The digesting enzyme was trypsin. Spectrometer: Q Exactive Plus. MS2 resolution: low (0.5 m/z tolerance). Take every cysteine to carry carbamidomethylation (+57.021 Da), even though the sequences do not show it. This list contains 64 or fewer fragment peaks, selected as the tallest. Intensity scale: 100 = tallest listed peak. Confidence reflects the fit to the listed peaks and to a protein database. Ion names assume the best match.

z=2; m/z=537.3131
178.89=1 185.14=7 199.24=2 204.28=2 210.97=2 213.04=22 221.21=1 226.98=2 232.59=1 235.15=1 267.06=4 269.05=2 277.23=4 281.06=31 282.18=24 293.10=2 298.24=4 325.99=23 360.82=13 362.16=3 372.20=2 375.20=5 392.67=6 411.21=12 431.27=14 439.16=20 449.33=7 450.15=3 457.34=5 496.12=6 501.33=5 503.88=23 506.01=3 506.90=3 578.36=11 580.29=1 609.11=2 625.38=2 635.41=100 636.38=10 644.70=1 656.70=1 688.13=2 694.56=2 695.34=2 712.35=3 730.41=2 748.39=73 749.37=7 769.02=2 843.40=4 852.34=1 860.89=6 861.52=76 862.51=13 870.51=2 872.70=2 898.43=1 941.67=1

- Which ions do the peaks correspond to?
  y7	635.41
y9	861.52
y8	748.39
b3	325.99
b2	213.04
b4	439.16
y9++ or y5-H2O	431.27
y9 13C	862.51
a4	411.21
y6	578.36
y7 13C	636.38
y8 13C	749.37
a2	185.14
y5	449.33
y9-H2O	843.40
a3	298.24
b7	712.35
y4	362.16
b6	625.38
y2	204.28
b9	870.51

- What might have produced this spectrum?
  VLIIGESGTGK
Probability correct: 99%

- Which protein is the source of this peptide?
  SPbeta prophage-derived sublancin-168-processing and transport ATP-binding protein SunT (sunT, P68579), residues 512 to 522.

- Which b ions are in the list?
  b2, b3, b4, b6, b7 and b9.